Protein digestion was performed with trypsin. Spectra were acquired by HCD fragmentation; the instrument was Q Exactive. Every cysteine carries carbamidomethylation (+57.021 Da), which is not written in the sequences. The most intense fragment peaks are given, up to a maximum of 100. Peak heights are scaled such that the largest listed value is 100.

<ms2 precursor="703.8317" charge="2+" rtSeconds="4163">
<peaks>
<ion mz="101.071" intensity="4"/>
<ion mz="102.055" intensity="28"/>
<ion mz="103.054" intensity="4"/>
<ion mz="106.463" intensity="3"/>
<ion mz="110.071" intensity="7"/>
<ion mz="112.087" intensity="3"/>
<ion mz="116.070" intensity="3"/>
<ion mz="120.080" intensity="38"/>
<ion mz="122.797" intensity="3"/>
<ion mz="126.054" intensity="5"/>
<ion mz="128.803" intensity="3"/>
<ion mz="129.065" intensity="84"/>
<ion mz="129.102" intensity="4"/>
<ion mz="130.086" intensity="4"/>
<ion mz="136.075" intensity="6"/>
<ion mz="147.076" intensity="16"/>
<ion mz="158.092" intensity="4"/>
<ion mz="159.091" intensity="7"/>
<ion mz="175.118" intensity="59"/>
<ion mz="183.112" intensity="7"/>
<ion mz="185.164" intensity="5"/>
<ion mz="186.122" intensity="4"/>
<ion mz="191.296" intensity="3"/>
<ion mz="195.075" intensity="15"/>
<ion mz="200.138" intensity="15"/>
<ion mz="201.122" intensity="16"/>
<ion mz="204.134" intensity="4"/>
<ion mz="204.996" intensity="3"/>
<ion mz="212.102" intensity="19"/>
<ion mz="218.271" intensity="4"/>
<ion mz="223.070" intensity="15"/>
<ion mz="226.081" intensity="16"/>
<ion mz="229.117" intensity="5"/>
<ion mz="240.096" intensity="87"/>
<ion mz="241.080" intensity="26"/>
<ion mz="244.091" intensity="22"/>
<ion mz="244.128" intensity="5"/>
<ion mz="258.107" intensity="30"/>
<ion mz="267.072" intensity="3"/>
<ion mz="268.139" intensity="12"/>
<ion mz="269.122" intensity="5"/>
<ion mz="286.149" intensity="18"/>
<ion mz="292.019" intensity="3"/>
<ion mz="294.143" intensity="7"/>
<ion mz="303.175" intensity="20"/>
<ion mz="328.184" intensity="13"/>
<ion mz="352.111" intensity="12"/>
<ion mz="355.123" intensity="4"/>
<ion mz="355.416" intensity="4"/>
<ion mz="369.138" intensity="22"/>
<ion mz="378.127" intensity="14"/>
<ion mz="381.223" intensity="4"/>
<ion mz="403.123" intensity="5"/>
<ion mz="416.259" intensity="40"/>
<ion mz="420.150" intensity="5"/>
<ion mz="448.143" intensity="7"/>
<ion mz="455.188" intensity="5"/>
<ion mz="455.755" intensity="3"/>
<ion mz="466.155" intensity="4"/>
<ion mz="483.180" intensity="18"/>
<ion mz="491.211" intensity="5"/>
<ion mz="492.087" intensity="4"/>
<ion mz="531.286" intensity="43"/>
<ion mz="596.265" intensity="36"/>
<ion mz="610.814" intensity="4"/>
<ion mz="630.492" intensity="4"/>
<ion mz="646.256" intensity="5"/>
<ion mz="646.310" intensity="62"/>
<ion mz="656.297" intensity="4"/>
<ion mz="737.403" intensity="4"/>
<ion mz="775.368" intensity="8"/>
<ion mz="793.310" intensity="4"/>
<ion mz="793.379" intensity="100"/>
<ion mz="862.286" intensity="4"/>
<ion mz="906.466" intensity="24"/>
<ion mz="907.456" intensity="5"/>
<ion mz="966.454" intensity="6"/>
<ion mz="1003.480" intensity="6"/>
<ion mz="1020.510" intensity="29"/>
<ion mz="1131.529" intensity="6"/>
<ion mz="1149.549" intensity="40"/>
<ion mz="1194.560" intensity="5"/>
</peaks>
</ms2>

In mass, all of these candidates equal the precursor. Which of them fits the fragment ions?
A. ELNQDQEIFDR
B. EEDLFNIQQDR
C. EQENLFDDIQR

Option C.

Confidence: very high
What each peak is:
101.071,Q immonium
102.055,a(1)
112.087,R-NH3 immonium
120.080,F immonium
158.092,y(1)-NH3
175.118,y(1)
201.122,int. DI-CO
226.081,int. EN-H2O
229.117,int. DI
240.096,b(2)-H2O
241.080,b(2)-NH3
244.091,int. EN
258.107,b(2)
286.149,y(2)-NH3
303.175,y(2)
369.138,b(3)-H2O
378.127,int. FDD
416.259,y(3)
483.180,b(4)-H2O
491.211,int. LFDD
531.286,y(4)
596.265,b(5)-H2O
646.310,y(5)
775.368,y(6)-H2O
793.379,y(6)
906.466,y(7)
1003.480,y(8)-NH3
1020.510,y(8)
1131.529,y(9)-H2O
1149.549,y(9)